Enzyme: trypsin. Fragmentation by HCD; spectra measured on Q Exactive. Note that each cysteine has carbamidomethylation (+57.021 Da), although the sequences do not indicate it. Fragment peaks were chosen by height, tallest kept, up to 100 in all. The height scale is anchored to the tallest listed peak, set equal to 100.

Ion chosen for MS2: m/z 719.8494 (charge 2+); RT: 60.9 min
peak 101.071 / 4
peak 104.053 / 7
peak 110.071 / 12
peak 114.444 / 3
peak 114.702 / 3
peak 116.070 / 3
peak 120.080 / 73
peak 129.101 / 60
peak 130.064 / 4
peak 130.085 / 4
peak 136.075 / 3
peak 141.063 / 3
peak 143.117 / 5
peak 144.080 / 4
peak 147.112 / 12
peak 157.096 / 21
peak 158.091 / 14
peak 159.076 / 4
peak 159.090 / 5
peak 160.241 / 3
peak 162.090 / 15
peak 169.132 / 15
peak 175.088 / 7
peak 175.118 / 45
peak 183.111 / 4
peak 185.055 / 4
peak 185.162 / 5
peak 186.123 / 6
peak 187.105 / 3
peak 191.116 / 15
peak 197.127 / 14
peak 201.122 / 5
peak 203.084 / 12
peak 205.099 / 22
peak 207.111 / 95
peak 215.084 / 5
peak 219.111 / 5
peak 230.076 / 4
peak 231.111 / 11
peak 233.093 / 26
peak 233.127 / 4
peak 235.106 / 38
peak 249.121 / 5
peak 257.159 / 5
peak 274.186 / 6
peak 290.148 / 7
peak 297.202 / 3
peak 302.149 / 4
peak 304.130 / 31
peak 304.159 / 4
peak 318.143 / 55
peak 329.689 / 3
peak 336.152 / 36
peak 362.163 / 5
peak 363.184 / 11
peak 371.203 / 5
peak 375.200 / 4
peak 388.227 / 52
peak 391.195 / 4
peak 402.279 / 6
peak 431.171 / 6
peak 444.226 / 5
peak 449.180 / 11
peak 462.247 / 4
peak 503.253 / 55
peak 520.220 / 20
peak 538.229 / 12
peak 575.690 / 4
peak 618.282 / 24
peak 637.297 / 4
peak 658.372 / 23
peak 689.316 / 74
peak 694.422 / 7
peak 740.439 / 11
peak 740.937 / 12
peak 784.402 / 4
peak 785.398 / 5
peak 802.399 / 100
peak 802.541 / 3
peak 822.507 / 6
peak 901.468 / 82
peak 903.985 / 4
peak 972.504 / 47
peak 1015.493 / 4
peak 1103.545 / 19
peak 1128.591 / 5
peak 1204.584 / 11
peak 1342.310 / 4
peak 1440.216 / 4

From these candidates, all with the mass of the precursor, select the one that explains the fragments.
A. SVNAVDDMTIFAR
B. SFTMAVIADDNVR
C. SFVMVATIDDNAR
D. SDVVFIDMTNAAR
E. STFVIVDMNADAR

The peptide is SFTMAVIADDNVR (B). How many b and y ions match? 2 for A, 15 for B, 3 for C, 1 for D and 3 for E.

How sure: 99%
Ions assigned: y(1) = 175.118, y(2) = 274.186, y(3) = 388.227, y(4) = 503.253, y(5) = 618.282, y(6) = 689.316, y(7) = 802.399, y(8) = 901.468, y(9) = 972.504, y(10) = 1103.545, y(11) = 1204.584, b(2) = 235.106, b(3) = 336.152, b(5) = 538.229, b(6) = 637.297, y(1)-NH3 = 158.091, y(2)-NH3 = 257.159, y(3)-NH3 = 371.203, b(3)-H2O = 318.143, b(4)-H2O = 449.180, b(5)-H2O = 520.220, a(2) = 207.111, internal MA-CO = 175.088, internal MA = 203.084, internal TM-CO = 205.099, internal TM-H2O = 215.084, internal DN = 230.076, internal FT-H2O = 231.111, internal TM = 233.093, internal FT = 249.121, internal MAV = 302.149, internal TMA = 304.130, immonium M = 104.053, immonium F = 120.080